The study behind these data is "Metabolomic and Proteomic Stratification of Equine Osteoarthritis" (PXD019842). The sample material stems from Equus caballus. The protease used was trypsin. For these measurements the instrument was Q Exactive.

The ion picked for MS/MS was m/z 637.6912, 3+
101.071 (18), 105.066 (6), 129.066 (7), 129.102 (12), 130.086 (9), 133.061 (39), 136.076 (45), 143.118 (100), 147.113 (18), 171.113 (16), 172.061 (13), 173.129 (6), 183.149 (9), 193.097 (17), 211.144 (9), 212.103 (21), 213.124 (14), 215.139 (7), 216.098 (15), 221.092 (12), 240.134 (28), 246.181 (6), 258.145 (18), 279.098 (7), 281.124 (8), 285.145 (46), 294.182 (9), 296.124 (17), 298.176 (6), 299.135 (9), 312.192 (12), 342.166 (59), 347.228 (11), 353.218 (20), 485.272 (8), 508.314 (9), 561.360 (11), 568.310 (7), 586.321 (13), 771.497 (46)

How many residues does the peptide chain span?
Its length is 17 residues.

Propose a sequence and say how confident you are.
[+57.0215]-LSINTPNSQQPLTITVK (confidence 90%)

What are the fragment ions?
[(143.118, "a1"), (771.497, "y7"), (240.134, "b2-H2O"), (212.103, "internal PN"), (353.218, "b3-H2O"), (147.113, "y1"), (258.145, "b2"), (101.071, "imm(Q)"), (171.113, "b1"), (216.098, "internal NT"), (586.321, "b5"), (312.192, "internal PLT"), (129.102, "y1-H2O"), (561.360, "y5"), (347.228, "y3"), (294.182, "internal PLT-H2O"), (183.149, "internal PL-CO"), (299.135, "internal PNS"), (211.144, "internal PL"), (130.086, "y1-NH3"), (485.272, "b4"), (281.124, "internal PNS-H2O"), (215.139, "internal LT"), (568.310, "b5-H2O"), (246.181, "y2")]

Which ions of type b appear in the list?
b1, b2, b4 and b5.